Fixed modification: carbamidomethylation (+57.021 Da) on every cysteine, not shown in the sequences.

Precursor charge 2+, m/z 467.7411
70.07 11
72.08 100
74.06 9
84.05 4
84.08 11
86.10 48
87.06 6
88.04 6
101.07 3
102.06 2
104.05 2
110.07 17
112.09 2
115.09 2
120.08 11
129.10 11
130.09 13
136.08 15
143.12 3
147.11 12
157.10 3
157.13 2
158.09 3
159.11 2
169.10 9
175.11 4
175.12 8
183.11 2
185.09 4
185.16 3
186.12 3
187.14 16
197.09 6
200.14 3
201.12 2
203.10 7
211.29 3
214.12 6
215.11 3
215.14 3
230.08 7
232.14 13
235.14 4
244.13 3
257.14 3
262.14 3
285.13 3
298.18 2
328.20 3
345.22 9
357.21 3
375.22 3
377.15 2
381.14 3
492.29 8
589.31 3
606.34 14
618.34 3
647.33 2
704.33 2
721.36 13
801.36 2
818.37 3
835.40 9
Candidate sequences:
* VNDNFLGR (prob. 0.99)
Mods: none
Chemical formula: C40H63N13O13
Monoisotopic mass: 933.4668 Da
Precursor error: +0.9 ppm
Intensity explained: 58%
Bond coverage: 7 of 7
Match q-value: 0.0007
Order not shown by the fragments: none
Marked peaks:
imm. V	72.08
imm. L/I	86.10
imm. N	87.06
imm. D	88.04
imm. R-17	112.09
imm. F	120.08
y(1)-17	158.09
y(1)	175.12
a(2)	186.12
b(2)-17	197.09
b(2)	214.12
y(2)-17	215.11
internal-ND	230.08
y(2)	232.14
y(3)-17	328.20
y(3)	345.22
internal-DNF	377.15
y(4)	492.29
y(5)-17	589.31
y(5)	606.34
y(6)-17	704.33
y(6)	721.36
y(7)-17	818.37
y(7)	835.40

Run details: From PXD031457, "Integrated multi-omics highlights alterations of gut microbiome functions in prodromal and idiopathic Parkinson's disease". Conditions of this sample: organism: human gut metagenome; material: feces. For digestion, trypsin was used. The data come from Q Exactive HF.